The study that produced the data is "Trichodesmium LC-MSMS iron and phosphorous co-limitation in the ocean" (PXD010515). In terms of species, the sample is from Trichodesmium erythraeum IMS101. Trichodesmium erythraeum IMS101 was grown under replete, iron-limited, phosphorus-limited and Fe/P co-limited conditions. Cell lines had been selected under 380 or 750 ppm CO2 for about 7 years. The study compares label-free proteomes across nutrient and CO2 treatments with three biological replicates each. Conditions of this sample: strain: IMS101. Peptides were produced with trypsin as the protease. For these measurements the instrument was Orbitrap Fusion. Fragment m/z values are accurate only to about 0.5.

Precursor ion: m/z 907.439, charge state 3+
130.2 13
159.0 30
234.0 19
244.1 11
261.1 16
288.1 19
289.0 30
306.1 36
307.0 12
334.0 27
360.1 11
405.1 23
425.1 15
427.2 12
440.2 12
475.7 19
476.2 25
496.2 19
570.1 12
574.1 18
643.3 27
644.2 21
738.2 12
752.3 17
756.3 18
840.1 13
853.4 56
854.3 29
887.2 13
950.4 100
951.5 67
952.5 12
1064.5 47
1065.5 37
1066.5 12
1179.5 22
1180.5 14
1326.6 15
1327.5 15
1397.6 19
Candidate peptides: {"WFAADFSNQQQAFDNPPLFAHIR": 0.99}
Mods: none
Formula: C127H174N34O34
Monoisotopic mass: 2719.2932 Da
Cleavages seen: 15 of 22
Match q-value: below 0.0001
Source protein: Chromophore lyase CpcT/CpeT 2 (cpcT2, Q10UX2)
Position in protein: 13-35
Precursor neutral mass: 2719.295 Da
What each peak is: imm(W) = 159.0 | y_2 = 288.1 | a_2 = 306.1 | b_2 = 334.0 | b_3 = 405.1 | y_3 = 425.1 | y_7++ = 427.2 | y_8++ = 475.7 | b_4 = 476.2 | y_4 = 496.2 | b_5-NH3 = 574.1 | y_5 = 643.3 | b_6 = 738.2 | y_6 = 756.3 | y_7 = 853.4 | y_7 isotope = 854.3 | y_8 = 950.4 | y_8 isotope = 951.5 | y_9 = 1064.5 | y_10 = 1179.5 | y_10 isotope = 1180.5 | y_11 = 1326.6 | y_11 isotope = 1327.5 | y_12 = 1397.6